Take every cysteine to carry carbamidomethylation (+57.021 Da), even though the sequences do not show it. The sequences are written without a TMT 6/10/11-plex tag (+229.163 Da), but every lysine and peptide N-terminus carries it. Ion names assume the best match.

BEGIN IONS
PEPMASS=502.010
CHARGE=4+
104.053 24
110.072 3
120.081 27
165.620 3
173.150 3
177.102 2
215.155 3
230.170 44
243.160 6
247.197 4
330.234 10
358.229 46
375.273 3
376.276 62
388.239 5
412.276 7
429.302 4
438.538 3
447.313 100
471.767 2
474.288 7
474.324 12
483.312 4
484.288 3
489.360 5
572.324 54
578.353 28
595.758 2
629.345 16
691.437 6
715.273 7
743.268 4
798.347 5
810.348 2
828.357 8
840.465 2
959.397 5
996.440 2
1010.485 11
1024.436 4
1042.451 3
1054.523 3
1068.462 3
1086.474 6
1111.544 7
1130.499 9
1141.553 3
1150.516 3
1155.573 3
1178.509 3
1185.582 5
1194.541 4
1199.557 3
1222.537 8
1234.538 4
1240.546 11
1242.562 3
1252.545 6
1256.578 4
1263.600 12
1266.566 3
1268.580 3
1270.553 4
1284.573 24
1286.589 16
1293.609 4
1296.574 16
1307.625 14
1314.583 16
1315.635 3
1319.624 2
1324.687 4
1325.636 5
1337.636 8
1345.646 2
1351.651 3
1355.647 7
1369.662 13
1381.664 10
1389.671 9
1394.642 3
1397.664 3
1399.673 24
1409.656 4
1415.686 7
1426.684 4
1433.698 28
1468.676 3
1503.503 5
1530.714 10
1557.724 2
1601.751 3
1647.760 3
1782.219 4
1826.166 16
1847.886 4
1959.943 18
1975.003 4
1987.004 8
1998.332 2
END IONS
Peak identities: none made
Leading candidate: no reliable match

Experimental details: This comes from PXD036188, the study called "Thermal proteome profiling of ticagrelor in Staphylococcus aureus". Material from Staphylococcus aureus was analysed. Cells or lysate treated with ticagrelor doses, heated across a temperature range; soluble protein collected, processed by modified SP3, trypsin-digested, TMT-labelled, analysed by shotgun LC-MS/MS on a Q Exactive Orbitrap. Experimental condition: tmt mix: ticagrelor doses and temperatures (2D thermal proteome profiling). Protein cleavage by trypsin. Analysis was carried out on Q Exactive.